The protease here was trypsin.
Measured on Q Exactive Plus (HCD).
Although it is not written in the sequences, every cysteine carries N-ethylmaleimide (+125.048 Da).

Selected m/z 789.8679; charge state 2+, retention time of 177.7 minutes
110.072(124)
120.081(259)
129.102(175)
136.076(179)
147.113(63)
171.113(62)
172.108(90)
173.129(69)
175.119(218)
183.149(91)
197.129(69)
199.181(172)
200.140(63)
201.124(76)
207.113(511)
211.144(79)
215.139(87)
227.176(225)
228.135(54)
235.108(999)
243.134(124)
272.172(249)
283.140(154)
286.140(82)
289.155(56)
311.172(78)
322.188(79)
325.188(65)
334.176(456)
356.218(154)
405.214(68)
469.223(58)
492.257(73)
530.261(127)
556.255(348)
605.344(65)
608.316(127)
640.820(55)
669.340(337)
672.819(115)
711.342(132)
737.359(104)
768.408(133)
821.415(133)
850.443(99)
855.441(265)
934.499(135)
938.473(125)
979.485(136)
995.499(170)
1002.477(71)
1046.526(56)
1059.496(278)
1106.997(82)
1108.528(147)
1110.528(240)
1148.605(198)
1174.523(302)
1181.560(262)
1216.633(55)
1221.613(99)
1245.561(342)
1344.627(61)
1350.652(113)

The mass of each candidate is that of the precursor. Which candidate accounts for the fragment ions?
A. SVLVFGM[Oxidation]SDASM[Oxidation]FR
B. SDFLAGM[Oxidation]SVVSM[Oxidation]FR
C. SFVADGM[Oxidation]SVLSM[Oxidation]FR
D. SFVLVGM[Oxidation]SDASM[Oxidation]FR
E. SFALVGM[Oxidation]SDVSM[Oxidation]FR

It's C: SFVADGM[Oxidation]SVLSM[Oxidation]FR.

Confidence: 0.99
Peak annotations: F immonium 120.081, internal VA 171.113, internal LS-28 173.129, y1 175.119, internal LS 201.124, a2 207.113, b2 235.108, internal VAD 286.140, y2 322.188, b3 334.176, b4 405.214, y3 469.223, y4-64 492.257, y4 556.255, y5-64 605.344, y12-64^2 640.820, y5 669.340, y12^2 672.819, y6 768.408, y7 855.441, y8-64 938.473, y9-64 995.499, y8 1002.477, y9 1059.496, y10-64 1110.528, y10 1174.523, y11-64 1181.560, y11 1245.561, y12 1344.627
Another precursor seems to contribute: ILELEELEGNYVR, 2+, precursor 788.91. Ions: b2 227.176, b3 356.218, y5 608.316, y6 737.359, y7 850.443, y8 979.485, y9 1108.528, y10 1221.613, y11 1350.652